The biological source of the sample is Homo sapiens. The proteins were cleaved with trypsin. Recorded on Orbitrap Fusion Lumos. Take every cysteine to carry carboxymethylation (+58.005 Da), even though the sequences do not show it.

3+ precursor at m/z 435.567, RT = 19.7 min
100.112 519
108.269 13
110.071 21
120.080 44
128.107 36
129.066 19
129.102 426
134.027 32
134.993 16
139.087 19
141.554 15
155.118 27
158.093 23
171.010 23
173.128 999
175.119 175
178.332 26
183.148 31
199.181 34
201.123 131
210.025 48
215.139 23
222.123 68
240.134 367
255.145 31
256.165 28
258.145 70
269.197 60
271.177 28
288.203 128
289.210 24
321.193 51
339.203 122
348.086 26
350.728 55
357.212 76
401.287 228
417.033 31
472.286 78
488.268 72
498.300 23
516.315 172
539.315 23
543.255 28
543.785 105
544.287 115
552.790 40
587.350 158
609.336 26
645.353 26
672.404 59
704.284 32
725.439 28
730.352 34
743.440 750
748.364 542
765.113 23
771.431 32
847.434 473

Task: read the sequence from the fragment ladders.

The uncharged mass of the precursor at m/z 435.567 (3+) is 1303.679 Da.

Beginning at water plus a proton (19.018), read the y ions from the C-terminus:
y1 175.119: +156.101 = R
y2 288.203: +113.084 = L/I
y3 401.287: +113.084 = L/I
y4 516.315: +115.028 = D
y5 587.350: +71.035 = A
y6 748.364: +161.014 = C(+58.01)
y7 847.434: +99.070 = V
Going from the last y ion to the whole peptide (MH+): 457.25 = a stretch of undetermined residues

Result: {457.25}VCADLLR, incomplete where a mass is shown. Mass does not tell L from I, so L stands for either.

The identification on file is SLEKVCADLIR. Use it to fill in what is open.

Gap 457.25 -> SLEK (457.254)
Total: 1303.681 Da calculated, 1303.679 Da from the precursor.

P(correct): 99%
Fragment matches:
- 175.119: y1
- 288.203: y2
- 401.287: y3
- 516.315: y4
- 587.350: y5
- 748.364: y6
- 847.434: y7
- 488.268: y8++
- 552.790: y9++
- 609.336: y10++
- 201.123: b2
- 158.093: y1-NH3
- 271.177: y2-NH3
- 498.300: y4-H2O
- 730.352: y6-H2O
- 543.785: y9-H2O++
- 539.315: b5-H2O
- 173.128: a2
- 240.134: int(EK-H2O)
- 258.145: int(EK)
- 339.203: int(EKV-H2O)
- 348.086: int(CAD)
- 357.212: int(EKV)
- 544.287: y9-H2O++ M+1